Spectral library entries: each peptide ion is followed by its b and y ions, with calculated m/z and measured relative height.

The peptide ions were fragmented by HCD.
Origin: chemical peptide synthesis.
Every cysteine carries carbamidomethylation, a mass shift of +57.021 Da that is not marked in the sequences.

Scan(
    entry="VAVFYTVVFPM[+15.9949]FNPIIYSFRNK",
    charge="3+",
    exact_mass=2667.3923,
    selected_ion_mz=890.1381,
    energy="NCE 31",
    ms2=[(171.113, 60, "b2"), (261.156, 8, "y2"), (270.181, 44, "b3"), (417.250, 22, "b4"), (417.257, 22, "y3"), (580.313, 8, "b5"), (651.357, 20, "y5"), (681.361, 15, "b6"), (780.429, 12, "b7"), (814.421, 36, "y6"), (821.924, 100, "y13^2+"), (895.458, 47, "y14^2+"), (927.505, 28, "y7"), (944.993, 32, "y15^2+"), (994.527, 19, "y16^2+"), (1045.051, 15, "y17^2+"), (1126.582, 16, "y18^2+"), (1137.641, 56, "y9"), (1642.841, 15, "y13")]
)

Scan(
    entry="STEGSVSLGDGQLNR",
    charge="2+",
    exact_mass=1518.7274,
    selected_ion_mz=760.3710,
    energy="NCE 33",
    ms2=[(175.119, 24, "y1"), (189.087, 17, "b2"), (289.162, 6, "y2"), (375.151, 6, "b4"), (402.246, 5, "y3"), (587.326, 44, "y5"), (702.353, 13, "y6"), (759.374, 77, "y7"), (761.368, 8, "b8"), (872.458, 33, "y8"), (959.490, 100, "y9"), (1058.559, 25, "y10"), (1145.591, 12, "y11"), (1202.612, 24, "y12"), (1331.655, 8, "y13")]
)

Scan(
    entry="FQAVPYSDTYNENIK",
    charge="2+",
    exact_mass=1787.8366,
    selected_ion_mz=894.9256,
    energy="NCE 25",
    ms2=[(147.113, 1, "y1"), (260.197, 1, "y2"), (276.134, 27, "b2"), (347.171, 61, "b3"), (374.240, 1, "y3"), (446.240, 21, "b4"), (503.282, 1, "y4"), (543.293, 1, "b5"), (617.325, 2, "y5"), (623.783, 1, "y10^2+"), (672.309, 17, "y11^2+"), (706.356, 1, "b6"), (721.844, 4, "y12^2+"), (780.389, 1, "y6"), (793.388, 1, "b7"), (821.391, 1, "y14^2+"), (881.436, 3, "y7"), (996.463, 2, "y8"), (1083.495, 5, "y9"), (1246.559, 2, "y10"), (1343.611, 100, "y11"), (1442.680, 4, "y12"), (1513.717, 6, "y13")]
)

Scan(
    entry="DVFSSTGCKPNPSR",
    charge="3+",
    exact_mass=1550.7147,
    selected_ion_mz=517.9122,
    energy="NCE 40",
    ms2=[(175.119, 13, "y1"), (180.106, 1, "y3^2+"), (215.103, 16, "b2"), (262.151, 1, "y2"), (349.701, 5, "y6^2+"), (359.204, 14, "y3"), (362.171, 2, "b3"), (429.716, 3, "y7^2+"), (449.203, 1, "b4"), (458.227, 7, "y8^2+"), (473.247, 6, "y4"), (508.751, 10, "y9^2+"), (536.235, 1, "b5"), (552.267, 13, "y10^2+"), (570.299, 100, "y5"), (595.783, 15, "y11^2+"), (669.317, 5, "y12^2+"), (698.394, 15, "y6"), (858.425, 8, "y7"), (915.447, 20, "y8"), (1016.494, 8, "y9"), (1103.526, 6, "y10"), (1190.558, 3, "y11")]
)

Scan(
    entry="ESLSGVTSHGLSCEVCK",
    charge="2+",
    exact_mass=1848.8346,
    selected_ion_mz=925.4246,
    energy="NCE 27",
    ms2=[(147.113, 25, "y1"), (217.082, 7, "b2"), (307.143, 100, "y2"), (406.212, 24, "y3"), (417.198, 7, "b4"), (535.254, 14, "y4"), (573.288, 12, "b6"), (639.284, 19, "y11^2+"), (674.336, 10, "b7"), (688.818, 9, "y12^2+"), (695.285, 17, "y5"), (717.329, 42, "y13^2+"), (722.822, 7, "b14^2+"), (760.845, 61, "y14^2+"), (772.357, 7, "b15^2+"), (782.317, 36, "y6"), (817.387, 44, "y15^2+"), (860.903, 24, "y16^2+"), (895.401, 17, "y7"), (898.427, 31, "b9"), (952.423, 77, "y8"), (1068.532, 23, "b11"), (1089.482, 50, "y9"), (1155.564, 10, "b12"), (1176.514, 47, "y10"), (1277.561, 95, "y11"), (1315.595, 7, "b13"), (1376.630, 10, "y12"), (1433.651, 21, "y13"), (1444.637, 27, "b14"), (1520.683, 21, "y14"), (1543.706, 41, "b15"), (1703.736, 12, "b16")]
)

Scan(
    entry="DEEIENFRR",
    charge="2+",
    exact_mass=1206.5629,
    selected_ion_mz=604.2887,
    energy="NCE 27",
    ms2=[(175.119, 15, "y1"), (245.077, 12, "b2"), (296.669, 11, "y4^2+"), (331.220, 1, "y2"), (361.191, 2, "y5^2+"), (374.119, 17, "b3"), (417.733, 20, "y6^2+"), (478.288, 1, "y3"), (482.254, 25, "y7^2+"), (487.203, 4, "b4"), (546.775, 100, "y8^2+"), (592.331, 6, "y4"), (616.246, 2, "b5"), (721.374, 3, "y5"), (730.289, 1, "b6"), (834.458, 1, "y6"), (963.501, 1, "y7"), (1033.458, 6, "b8")]
)

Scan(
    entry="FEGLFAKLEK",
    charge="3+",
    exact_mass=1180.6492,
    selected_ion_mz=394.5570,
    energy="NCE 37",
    ms2=[(147.113, 79, "y1"), (259.171, 3, "y4^2+"), (276.155, 57, "y2"), (277.118, 34, "b2"), (294.689, 5, "y5^2+"), (334.140, 34, "b3"), (368.224, 33, "y6^2+"), (389.239, 100, "y3"), (424.766, 4, "y7^2+"), (447.224, 2, "b4"), (453.276, 3, "y8^2+"), (517.334, 55, "y4"), (588.372, 82, "y5"), (735.440, 57, "y6"), (848.524, 2, "y7"), (905.545, 2, "y8")]
)

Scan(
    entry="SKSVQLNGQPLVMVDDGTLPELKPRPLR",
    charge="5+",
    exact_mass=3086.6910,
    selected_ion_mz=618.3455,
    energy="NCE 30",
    ms2=[(175.119, 6, "y1"), (216.134, 11, "b2"), (265.650, 2, "b5^2+"), (288.203, 1, "y2"), (303.166, 2, "b3"), (369.233, 17, "y9^3+"), (379.214, 2, "b7^2+"), (383.756, 1, "y6^2+"), (402.235, 7, "b4"), (406.928, 3, "y10^3+"), (407.725, 12, "b8^2+"), (440.298, 4, "y7^2+"), (459.617, 3, "y12^3+"), (471.754, 6, "b9^2+"), (497.960, 3, "y13^3+"), (504.819, 3, "y8^2+"), (520.280, 4, "b10^2+"), (530.293, 15, "b5"), (536.302, 4, "y14^3+"), (553.346, 100, "y9^2+"), (569.325, 11, "y15^3+"), (609.888, 15, "y10^2+"), (613.005, 20, "y16^3+"), (626.356, 5, "b12^2+"), (643.377, 11, "b6"), (646.028, 12, "y17^3+"), (660.411, 10, "y11^2+"), (683.722, 3, "y18^3+"), (688.922, 30, "y12^2+"), (716.073, 63, "y19^3+"), (746.436, 23, "y13^2+"), (757.420, 7, "b7"), (803.949, 49, "y14^2+"), (814.442, 8, "b8"), (853.476, 32, "y23^3+"), (853.483, 32, "y15^2+"), (919.004, 22, "y16^2+"), (942.500, 17, "b9"), (968.538, 16, "y17^2+"), (1025.080, 3, "y18^2+"), (1073.606, 2, "y19^2+")]
)

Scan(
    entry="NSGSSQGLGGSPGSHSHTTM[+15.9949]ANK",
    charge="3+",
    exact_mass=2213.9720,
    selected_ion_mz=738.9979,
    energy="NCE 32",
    ms2=[(147.113, 4, "y1"), (202.082, 39, "b2"), (259.104, 15, "b3"), (261.156, 9, "y2"), (332.193, 6, "y3"), (346.136, 14, "b4"), (642.294, 42, "y12^2+"), (681.324, 6, "y6"), (685.810, 11, "y13^2+"), (714.320, 25, "y14^2+"), (742.831, 100, "y15^2+"), (799.373, 22, "y16^2+"), (818.383, 7, "y7"), (827.884, 80, "y17^2+"), (891.913, 10, "y18^2+"), (905.415, 9, "y8"), (935.429, 33, "y19^2+"), (1007.456, 23, "y21^2+"), (1283.580, 13, "y12")]
)

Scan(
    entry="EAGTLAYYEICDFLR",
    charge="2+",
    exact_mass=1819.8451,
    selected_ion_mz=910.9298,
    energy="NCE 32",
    ms2=[(175.119, 10, "y1"), (201.087, 6, "b2"), (258.108, 3, "b3"), (288.203, 2, "y2"), (359.156, 8, "b4"), (435.271, 25, "y3"), (472.240, 3, "b5"), (543.277, 3, "b6"), (550.298, 6, "y4"), (710.329, 21, "y5"), (823.413, 26, "y6"), (952.456, 34, "y7"), (1115.519, 84, "y8"), (1278.582, 100, "y9"), (1349.620, 85, "y10"), (1462.703, 27, "y11"), (1563.751, 3, "y12"), (1620.773, 4, "y13")]
)